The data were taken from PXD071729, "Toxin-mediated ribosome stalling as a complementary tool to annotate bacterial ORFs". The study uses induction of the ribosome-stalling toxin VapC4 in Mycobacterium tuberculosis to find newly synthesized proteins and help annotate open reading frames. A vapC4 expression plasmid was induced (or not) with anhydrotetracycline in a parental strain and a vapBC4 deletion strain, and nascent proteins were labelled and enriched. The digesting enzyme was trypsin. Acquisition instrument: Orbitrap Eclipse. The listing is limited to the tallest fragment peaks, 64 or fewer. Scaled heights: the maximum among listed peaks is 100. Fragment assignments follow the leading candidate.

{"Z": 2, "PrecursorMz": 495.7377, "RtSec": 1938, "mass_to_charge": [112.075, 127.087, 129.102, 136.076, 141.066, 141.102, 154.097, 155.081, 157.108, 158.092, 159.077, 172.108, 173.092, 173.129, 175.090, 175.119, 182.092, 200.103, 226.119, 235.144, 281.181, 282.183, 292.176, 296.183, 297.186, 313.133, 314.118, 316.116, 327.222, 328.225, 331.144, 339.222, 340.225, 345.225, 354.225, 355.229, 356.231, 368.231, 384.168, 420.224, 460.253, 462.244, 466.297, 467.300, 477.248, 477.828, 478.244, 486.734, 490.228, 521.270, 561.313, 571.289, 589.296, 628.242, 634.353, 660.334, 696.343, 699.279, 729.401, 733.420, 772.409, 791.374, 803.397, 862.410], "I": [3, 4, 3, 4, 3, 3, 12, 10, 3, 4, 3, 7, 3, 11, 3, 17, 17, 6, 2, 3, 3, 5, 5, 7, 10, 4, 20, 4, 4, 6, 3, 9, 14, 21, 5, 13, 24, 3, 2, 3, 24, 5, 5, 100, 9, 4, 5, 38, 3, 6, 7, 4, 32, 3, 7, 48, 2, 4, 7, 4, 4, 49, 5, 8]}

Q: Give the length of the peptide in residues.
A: Number of residues: 9.

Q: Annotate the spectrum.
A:
175.119 → y1
345.225 → y3
460.253 → y4
589.296 → y5
660.334 → y6
791.374 → y7
862.410 → y8
200.103 → b2
331.144 → b3
157.108 → y1-H2O
158.092 → y1-NH3
571.289 → y5-H2O
182.092 → b2-H2O
313.133 → b3-H2O
314.118 → b3-NH3
384.168 → b4-H2O
628.242 → b6-H2O
699.279 → b7-H2O
172.108 → a2
486.734 → precursor-H2O^2
316.116 → int. AED

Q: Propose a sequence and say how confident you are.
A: {"QAMAEDAVR": 0.99}

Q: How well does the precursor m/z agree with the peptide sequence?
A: The computed m/z is 495.7373; the error is therefore +0.8 ppm.

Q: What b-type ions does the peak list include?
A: b2 and b3.